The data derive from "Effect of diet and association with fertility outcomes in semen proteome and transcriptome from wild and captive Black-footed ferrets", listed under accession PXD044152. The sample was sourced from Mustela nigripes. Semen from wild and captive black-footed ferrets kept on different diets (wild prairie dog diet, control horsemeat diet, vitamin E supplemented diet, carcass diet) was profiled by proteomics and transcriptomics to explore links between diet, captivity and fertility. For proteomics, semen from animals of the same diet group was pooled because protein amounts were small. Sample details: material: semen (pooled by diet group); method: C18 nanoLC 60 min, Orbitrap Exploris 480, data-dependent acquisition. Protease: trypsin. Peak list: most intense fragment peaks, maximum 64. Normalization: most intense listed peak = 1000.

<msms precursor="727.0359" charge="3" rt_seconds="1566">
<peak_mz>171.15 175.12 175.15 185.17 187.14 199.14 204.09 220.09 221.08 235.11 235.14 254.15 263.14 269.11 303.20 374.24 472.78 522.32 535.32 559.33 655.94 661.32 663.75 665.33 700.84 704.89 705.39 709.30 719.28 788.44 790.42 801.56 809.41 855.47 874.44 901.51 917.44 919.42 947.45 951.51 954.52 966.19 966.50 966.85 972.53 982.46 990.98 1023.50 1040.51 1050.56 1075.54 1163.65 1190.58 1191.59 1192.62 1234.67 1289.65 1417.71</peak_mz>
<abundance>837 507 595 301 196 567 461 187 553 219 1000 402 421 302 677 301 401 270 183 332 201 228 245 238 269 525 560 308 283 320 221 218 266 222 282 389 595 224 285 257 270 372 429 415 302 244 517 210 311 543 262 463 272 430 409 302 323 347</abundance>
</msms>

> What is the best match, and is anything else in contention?
1) VVFSESIQVDKGDTEQEIR	99%

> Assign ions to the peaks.
171.15 is a2 | 175.12 is y1 | 199.14 is b2 | 700.84 is y12-17(2+) | 809.41 is y14(2+) | 917.44 is y16(2+) | 947.45 is y8 | 982.46 is y17-17(2+) | 990.98 is y17(2+) | 1040.51 is y18(2+) | 1075.54 is y9 | 1190.58 is y10 | 1289.65 is b12 | 1417.71 is y12